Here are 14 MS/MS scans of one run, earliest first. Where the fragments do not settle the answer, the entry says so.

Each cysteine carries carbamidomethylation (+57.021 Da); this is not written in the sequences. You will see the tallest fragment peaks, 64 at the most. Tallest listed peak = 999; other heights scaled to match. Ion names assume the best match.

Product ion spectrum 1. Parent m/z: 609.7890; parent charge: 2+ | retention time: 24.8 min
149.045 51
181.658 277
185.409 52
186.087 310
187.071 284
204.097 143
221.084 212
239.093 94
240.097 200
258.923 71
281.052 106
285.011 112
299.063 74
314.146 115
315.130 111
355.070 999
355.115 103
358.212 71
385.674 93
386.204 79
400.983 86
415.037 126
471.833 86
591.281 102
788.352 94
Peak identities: y2 (204.097), b4 (386.204), b9 (788.352), y2-H2O (186.087), y2-NH3 (187.071), y3-H2O (314.146), y3-NH3 (315.130)
Shortlist:
  ISNAGGSNSVQQG, probability 0.90
Modifications: none
Chemical formula: C47H79N17O21
Mass error: -0.2 ppm
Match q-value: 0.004
Protein: Possible conserved membrane protein (Rv0314c, O07241)
Neutral mass: 1217.563 Da
Order taken from the database: I1-A4, G5-S9, V10-Q11, Q12-G13

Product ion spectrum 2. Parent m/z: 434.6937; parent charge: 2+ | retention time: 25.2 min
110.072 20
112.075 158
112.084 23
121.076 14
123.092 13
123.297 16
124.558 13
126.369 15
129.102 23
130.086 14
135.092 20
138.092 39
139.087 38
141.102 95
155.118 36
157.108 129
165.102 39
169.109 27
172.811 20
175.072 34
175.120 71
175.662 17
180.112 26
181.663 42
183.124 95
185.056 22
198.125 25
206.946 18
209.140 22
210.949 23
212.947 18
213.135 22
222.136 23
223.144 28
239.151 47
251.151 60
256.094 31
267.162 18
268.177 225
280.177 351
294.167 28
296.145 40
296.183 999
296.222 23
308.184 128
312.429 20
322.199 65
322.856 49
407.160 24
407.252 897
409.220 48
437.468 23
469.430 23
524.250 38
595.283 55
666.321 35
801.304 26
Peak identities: y1 (175.120), y3 (409.220), y4 (524.250), y5 (595.283), y6 (666.321), y1-H2O (157.108), b2-H2O (185.056), b3-H2O (256.094), a2 (175.072)
Shortlist:
  DSAADYAR, probability 0.90
Modifications: none
Chemical formula: C35H53N11O15
Mass error: +0.7 ppm
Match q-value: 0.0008
Protein: Probable 1,4-alpha-glucan branching enzyme Rv3031 (Rv3031, P9WQ27)
Neutral mass: 867.373 Da
Order taken from the database: D1-S2, Y6-A7

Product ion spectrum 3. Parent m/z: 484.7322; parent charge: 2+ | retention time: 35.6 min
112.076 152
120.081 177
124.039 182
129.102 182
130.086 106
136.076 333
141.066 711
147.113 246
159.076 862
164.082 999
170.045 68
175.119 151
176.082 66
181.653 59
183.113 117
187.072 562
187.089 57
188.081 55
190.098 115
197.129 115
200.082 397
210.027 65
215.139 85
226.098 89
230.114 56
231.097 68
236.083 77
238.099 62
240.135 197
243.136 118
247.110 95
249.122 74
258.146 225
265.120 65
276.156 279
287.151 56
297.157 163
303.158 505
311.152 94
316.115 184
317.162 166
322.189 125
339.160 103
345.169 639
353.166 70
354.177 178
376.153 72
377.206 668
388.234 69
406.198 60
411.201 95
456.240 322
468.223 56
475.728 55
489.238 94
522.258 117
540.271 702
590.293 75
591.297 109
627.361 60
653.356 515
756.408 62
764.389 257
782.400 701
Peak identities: y1 (147.113), y2 (276.156), y3 (377.206), y4 (540.271), y5 (653.356), y6 (782.400), b2 (187.072), b3 (316.115), y1-H2O (129.102), y1-NH3 (130.086), y2-H2O (258.146), y4-H2O (522.258), y6-H2O (764.389), a2 (159.076), prec-H2O^2 (475.728), internal-EL-CO (215.139), internal-TE (231.097), internal-EL (243.136), internal-YT-H2O (247.110), internal-YT (265.120), internal-ELY (406.198), immonium Y (136.076)
Shortlist:
  GEELYTEK, probability 0.99
Modifications: none
Chemical formula: C42H65N9O17
Mass error: +0.0 ppm
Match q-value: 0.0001
Protein: F420-dependent glucose-6-phosphate dehydrogenase (fgd1, P9WNE1)
Neutral mass: 967.450 Da
Order taken from the database: G1-E2

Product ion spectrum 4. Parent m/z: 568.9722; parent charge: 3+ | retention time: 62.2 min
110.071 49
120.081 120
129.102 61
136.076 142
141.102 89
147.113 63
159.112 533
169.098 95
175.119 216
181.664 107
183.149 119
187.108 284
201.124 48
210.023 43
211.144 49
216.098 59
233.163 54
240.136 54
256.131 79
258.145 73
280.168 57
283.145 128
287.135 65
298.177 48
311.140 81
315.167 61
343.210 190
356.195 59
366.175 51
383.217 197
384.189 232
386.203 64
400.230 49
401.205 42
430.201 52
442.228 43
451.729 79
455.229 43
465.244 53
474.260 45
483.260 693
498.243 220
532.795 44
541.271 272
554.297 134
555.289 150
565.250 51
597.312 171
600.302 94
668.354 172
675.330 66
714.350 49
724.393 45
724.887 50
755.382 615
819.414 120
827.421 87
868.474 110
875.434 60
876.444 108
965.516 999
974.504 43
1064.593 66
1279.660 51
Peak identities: y1 (175.119), y3 (383.217), y4 (498.243), y5 (597.312), y6 (668.354), y7 (755.382), y8 (868.474), y9 (965.516), y9^2 (483.260), y10 (1064.593), y10^2 (532.795), y13 (1279.660), y15^2 (724.393), b2 (187.108), b3 (258.145), y9-H2O^2 (474.260), b2-H2O (169.098), b3-H2O (240.136), a2 (159.112), internal-PI-CO (183.149), internal-IS (201.124), internal-PI (211.144), internal-ASG (216.098), internal-PAS (256.131), internal-PIS-H2O (280.168), internal-ASGA (287.135), internal-PIS (298.177), internal-SGAV (315.167), internal-PASGA (384.189), immonium H (110.071)
Shortlist:
  SVAPASGAVPISAVDAHR, probability 0.99
Modifications: none
Chemical formula: C73H121N23O24
Mass error: -0.4 ppm
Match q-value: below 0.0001
Protein: DNA repair protein RadA (radA, P9WHJ9)
Neutral mass: 1703.895 Da
Order taken from the database: S1-V2, P4-A5, S6-A8, A16-H17

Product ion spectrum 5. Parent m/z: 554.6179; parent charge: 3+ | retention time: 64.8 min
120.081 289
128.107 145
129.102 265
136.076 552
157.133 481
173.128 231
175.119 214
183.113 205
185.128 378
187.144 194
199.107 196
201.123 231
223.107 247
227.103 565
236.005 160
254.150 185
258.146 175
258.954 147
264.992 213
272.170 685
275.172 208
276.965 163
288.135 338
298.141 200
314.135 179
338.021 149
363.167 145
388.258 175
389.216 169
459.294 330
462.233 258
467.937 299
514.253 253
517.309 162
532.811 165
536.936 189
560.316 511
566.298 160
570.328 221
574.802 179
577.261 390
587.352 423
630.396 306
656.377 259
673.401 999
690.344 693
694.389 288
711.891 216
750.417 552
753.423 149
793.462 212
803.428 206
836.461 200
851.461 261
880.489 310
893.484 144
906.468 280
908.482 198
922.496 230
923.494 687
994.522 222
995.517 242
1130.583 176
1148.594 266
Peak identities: y2 (275.172), y3 (388.258), y4 (459.294), y5 (587.352), y6 (750.417), y7 (851.461), y8 (922.496), y10 (1148.594), y10^2 (574.802), b2 (201.123), b5 (514.253), y1-H2O (129.102), y2-NH3 (258.146), y5-NH3 (570.328), y10-H2O (1130.583), b2-H2O (183.113), a2 (173.128), internal-PEA (298.141), internal-SPE (314.135), internal-YQA (363.167), immonium Y (136.076)
Shortlist:
  VTSPEPEATYQALQK, probability 0.99
Modifications: none
Chemical formula: C73H116N18O26
Mass error: +0.6 ppm
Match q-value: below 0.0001
Protein: Chaperone protein ClpB (clpB, P9WPD1)
Neutral mass: 1660.832 Da
Order taken from the database: V1-T2, S3-E5, P6-E7, Q14-K15
Likely co-fragmented peptide: LSDVAYTLAR [z=2] - y1 (175.119), y6 (694.389), y7 (793.462), y8 (908.482), y9 (995.517)

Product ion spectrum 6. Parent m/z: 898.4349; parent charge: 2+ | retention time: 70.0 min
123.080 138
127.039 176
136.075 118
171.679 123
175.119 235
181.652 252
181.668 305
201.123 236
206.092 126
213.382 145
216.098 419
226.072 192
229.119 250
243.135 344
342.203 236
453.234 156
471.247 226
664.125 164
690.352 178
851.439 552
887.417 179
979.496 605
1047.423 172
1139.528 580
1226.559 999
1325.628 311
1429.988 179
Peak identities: y1 (175.119), y9 (851.439), y11 (979.496), y12 (1139.528), y13 (1226.559), y14 (1325.628), b2 (229.119), b3 (342.203), b4 (471.247), b4-H2O (453.234), a2 (201.123), internal-GAS (216.098), internal-LE (243.135), immonium Y (136.075)
Shortlist:
  EVLEVSCGAGGGASYIAR, probability 0.90
Modifications: only the fixed ones
Chemical formula: C75H122N22O27S
Mass error: -1.0 ppm
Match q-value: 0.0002
Protein: Probable methyltransferase (Rv1523, Q50584)
Neutral mass: 1794.855 Da
Order taken from the database: E1-V2, G8-A9, G10-A17

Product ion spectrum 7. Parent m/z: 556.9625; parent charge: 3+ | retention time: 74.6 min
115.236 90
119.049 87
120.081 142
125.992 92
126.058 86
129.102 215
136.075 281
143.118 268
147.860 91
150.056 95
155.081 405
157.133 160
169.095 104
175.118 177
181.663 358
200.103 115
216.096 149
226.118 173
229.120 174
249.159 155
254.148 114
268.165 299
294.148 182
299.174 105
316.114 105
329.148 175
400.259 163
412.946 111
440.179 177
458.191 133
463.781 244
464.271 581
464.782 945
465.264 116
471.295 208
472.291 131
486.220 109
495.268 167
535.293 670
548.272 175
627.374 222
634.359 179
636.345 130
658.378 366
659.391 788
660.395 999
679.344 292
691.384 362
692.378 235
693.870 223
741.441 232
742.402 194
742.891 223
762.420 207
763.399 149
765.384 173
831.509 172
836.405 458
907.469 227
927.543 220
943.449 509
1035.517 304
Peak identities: y2 (294.148), y5 (535.293), y6 (634.359), y7 (691.384), y8 (762.420), b2 (216.096), b6 (636.345), b7 (765.384), b9 (907.469), b11 (1035.517), y1-H2O (129.102), y5-CH4SO (471.295)
Shortlist:
  TNLGHLEAAAGVAGLM[Oxidation]K, probability 0.99
Modifications: oxidation on M16
Chemical formula: C71H121N21O23S
Mass error: -0.5 ppm
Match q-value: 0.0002
Protein: Phenolphthiocerol/phthiocerol polyketide synthase subunit C (ppsC, P96202)
Neutral mass: 1667.866 Da
Order taken from the database: T1-N2, L3-L6, A13-L15, M16-K17

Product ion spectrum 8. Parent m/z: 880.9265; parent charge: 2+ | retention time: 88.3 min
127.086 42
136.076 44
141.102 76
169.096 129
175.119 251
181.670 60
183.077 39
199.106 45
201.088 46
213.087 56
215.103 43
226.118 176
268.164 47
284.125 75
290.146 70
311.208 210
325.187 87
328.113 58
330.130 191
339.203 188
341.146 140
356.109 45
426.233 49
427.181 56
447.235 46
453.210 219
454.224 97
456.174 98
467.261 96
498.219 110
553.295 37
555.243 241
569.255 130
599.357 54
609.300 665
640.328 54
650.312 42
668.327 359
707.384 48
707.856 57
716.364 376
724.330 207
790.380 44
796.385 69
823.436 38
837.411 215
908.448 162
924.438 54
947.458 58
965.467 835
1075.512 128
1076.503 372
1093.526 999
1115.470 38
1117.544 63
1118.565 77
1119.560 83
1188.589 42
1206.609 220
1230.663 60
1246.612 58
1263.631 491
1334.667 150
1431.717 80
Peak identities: y1 (175.119), y2 (290.146), y3 (453.210), y5 (609.300), y6 (724.330), y7 (837.411), y8 (908.448), y9 (965.467), y10 (1093.526), y11 (1206.609), y12 (1263.631), y13 (1334.667), y14 (1431.717), y14^2 (716.364), b2 (215.103), b3 (330.130), b4 (427.181), b5 (498.219), b6 (555.243), b7 (668.327), b8 (796.385), b10 (924.438), y9-H2O (947.458), y10-H2O (1075.512), y10-NH3 (1076.503), y11-H2O (1188.589), y12-NH3 (1246.612), y14-NH3^2 (707.856), b7-H2O (650.312), a7 (640.328), internal-PA-CO (141.102), internal-PA (169.096), internal-DP (213.087), internal-PAG (226.118), internal-DPA (284.125), internal-DDP (328.113), internal-PAGI (339.203), internal-DPAG (341.146), internal-PAGIQ (467.261), immonium Y (136.076)
Shortlist:
  VDDPAGIQGALDGVYDR, probability 0.99
Modifications: none
Chemical formula: C75H117N21O28
Mass error: +0.4 ppm
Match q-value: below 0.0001
Protein: Uncharacterized protein (Rv0613c, I6Y897)
Neutral mass: 1759.838 Da
Order taken from the database: V1-D2, G13-V14

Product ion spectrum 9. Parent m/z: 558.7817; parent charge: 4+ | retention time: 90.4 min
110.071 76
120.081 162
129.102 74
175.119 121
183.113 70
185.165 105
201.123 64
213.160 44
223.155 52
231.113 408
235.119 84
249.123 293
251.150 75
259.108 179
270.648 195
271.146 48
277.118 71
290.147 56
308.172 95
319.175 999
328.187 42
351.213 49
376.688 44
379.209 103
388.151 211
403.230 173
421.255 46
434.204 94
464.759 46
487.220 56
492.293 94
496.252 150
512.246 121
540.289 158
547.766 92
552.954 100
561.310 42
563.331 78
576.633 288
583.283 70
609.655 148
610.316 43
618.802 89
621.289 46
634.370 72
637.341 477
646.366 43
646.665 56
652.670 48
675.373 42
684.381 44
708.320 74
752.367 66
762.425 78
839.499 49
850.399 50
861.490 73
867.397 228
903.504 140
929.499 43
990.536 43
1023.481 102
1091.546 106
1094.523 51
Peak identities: y1 (175.119), y2 (290.147), y3 (403.230), y4 (540.289), y4^2 (270.648), y5 (637.341), y5^2 (319.175), y6 (752.367), y6^2 (376.688), y7 (867.397), y7^2 (434.204), y9 (1023.481), y9^2 (512.246), y10 (1094.523), y10^2 (547.766), y11^2 (583.283), y12^2 (618.802), y14^3 (496.252), y16^3 (552.954), y17^3 (576.633), y18^3 (609.655), y19^3 (652.670), b2 (277.118), b2-H2O (259.108), b3-H2O (388.151), b4-H2O (487.220), a2 (249.123), internal-LH-CO (223.155), internal-PH (235.119), internal-LH (251.150), internal-GLH (308.172), internal-AGLH (379.209), internal-GLHI (421.255), immonium H (110.071), immonium F (120.081)
Shortlist:
  EFEVAGLHIAAAGVDDPHIDR, probability 0.99
Modifications: none
Chemical formula: C98H150N28O32
Mass error: +0.3 ppm
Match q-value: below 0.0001
Protein: Conserved protein (Rv3683, I6X827)
Neutral mass: 2231.098 Da
Order taken from the database: E1-F2, G6-L7, H8-I9, G13-V14

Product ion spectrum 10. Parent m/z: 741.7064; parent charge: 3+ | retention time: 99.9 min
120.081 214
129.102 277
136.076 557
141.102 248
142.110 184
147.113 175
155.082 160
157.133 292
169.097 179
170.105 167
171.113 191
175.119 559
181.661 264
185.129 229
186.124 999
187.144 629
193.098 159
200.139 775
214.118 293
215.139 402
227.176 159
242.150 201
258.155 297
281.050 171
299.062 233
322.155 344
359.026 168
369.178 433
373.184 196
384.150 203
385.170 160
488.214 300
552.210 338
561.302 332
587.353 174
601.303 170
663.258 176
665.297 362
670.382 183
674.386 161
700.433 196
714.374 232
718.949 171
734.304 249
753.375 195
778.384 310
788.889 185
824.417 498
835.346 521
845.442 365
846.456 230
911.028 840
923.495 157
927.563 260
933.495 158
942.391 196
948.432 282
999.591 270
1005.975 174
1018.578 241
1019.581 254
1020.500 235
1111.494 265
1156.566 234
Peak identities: y1 (175.119), y8 (845.442), y11 (1156.566), y14^2 (753.375), y15^2 (788.889), b2 (185.129), b3 (242.150), a2 (157.133), immonium Y (136.076)
Shortlist:
  ALGYELASYVSSHATVLNDGR, probability 0.90
Modifications: none
Chemical formula: C97H151N27O33
Mass error: +0.3 ppm
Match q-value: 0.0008
Protein: Transferase (Rv1505c, P71784)
Neutral mass: 2222.097 Da
Order taken from the database: A1-L2, Y4-L6, S8-V10, S11-H13, A14-G20
Likely co-fragmented peptide: VVDGVVSDEIVYLTADEEDR [z=3] - y5 (663.258), y7 (835.346), y8 (948.432), y9 (1111.494)

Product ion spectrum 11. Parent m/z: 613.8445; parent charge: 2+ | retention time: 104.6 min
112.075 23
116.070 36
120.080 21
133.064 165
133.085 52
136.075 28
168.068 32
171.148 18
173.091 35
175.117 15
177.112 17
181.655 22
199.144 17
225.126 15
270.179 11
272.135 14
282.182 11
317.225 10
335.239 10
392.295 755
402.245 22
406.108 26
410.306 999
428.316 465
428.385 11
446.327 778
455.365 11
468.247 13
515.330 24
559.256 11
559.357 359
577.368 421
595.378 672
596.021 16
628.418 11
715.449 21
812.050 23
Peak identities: y1 (116.070), y2 (173.091), b2 (199.144), b3 (270.179), a2 (171.148), immonium F (120.080)
Shortlist:
  VVAIDPALAFGGP, probability 0.90
Modifications: none
Chemical formula: C58H91N13O16
Mass error: +3.1 ppm
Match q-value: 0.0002
Protein: Uncharacterized ABC transporter permease Rv2563 (Rv2563, P9WG15)
Neutral mass: 1225.674 Da
Order taken from the database: I4-G11

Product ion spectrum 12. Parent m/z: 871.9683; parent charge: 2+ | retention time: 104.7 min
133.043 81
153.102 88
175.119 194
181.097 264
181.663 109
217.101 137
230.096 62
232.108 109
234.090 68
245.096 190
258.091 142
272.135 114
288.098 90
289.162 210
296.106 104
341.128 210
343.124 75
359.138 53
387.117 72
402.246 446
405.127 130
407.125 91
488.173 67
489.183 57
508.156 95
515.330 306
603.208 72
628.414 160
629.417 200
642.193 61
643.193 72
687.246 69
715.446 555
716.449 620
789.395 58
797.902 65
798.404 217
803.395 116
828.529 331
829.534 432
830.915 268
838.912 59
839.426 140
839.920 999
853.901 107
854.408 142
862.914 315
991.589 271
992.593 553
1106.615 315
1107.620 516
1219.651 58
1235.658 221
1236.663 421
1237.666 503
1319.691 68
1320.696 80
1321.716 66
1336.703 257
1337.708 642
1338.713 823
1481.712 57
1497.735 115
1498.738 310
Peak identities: b4-NH3 (343.124)
Shortlist:
  NSASLDEAVQALAVNLK, probability 0.60
  something else, probability 0.40
Neutral mass: 1741.922 Da
Likely co-fragmented peptide: M[Oxidation]PCTEDYLSLILNR [z=2] - y1 (175.119), b2 (245.096), y2 (289.162), y3 (402.246), b3 (405.127), y4 (515.330), y5 (628.414), y6 (715.446), y7 (828.529), y8 (991.589), y9 (1106.615), y10 (1235.658), y11 (1336.703)

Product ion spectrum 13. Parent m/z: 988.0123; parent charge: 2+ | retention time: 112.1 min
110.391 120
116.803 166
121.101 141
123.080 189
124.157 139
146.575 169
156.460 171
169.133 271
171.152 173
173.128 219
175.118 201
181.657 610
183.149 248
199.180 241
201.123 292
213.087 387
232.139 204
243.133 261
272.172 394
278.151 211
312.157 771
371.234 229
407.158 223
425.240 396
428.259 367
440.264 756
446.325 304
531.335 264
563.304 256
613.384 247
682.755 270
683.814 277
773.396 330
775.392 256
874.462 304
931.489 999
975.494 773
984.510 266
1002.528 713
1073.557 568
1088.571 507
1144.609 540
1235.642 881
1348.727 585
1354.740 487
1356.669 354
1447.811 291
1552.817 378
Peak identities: y1 (175.118), y4 (440.264), y9 (975.494), y10 (1088.571), y11 (1235.642), y12 (1348.727), y13 (1447.811), b2 (201.123), y14-NH3^2 (773.396), a2 (173.128), internal-VDP (312.157), internal-PDVL (425.240)
Shortlist:
  TVDPDVLFLSEAFTPPAR, probability 0.90
Modifications: none
Chemical formula: C91H139N21O28
Mass error: +0.1 ppm
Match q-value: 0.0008
Protein: Alpha-1,4-glucan:maltose-1-phosphate maltosyltransferase (glgE, P9WQ17)
Neutral mass: 1974.010 Da
Order taken from the database: T1-V2, D3-D5, S10-T14, P15-A17
Likely co-fragmented peptide: ELLDGATGVQLVDVPTPLAAAGVDESLVGR [z=3] - y2 (232.139), b2 (243.133), y7 (775.392), y8 (874.462), y9 (931.489), y10 (1002.528), y11 (1073.557), y14 (1354.740)

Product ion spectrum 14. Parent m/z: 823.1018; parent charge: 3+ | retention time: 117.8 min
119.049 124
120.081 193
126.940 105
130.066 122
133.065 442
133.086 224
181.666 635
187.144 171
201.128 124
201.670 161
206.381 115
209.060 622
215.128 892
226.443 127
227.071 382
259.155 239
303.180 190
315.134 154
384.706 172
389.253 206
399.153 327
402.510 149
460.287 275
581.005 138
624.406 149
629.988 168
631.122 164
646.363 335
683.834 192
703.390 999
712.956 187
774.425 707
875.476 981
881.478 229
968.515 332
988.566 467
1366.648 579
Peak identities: y3 (389.253), y4 (460.287), y5 (646.363), y6 (703.390), y7 (774.425), y8 (875.476), y9 (988.566), b8 (881.478), b9 (968.515), b13 (1366.648), internal-PDEG (399.153)
Shortlist:
  LPEPLAM[Oxidation]LSPDEGLLTAGWATLR, probability 0.90
Modifications: oxidation on M7
Chemical formula: C111H179N27O34S
Mass error: +0.3 ppm
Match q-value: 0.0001
Protein: Alkyl hydroperoxide reductase Rv2159c (Rv2159c, O06218)
Neutral mass: 2466.284 Da
Order taken from the database: L1-L8, P10-G13, T21-R23

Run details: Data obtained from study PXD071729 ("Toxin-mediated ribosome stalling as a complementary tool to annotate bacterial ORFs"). The sample was prepared from Mycobacterium tuberculosis H37Rv. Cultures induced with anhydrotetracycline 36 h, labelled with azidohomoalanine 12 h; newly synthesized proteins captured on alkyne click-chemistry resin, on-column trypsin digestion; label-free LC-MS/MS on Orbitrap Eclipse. Digest: trypsin. Tandem mass spectra were obtained on Orbitrap Eclipse.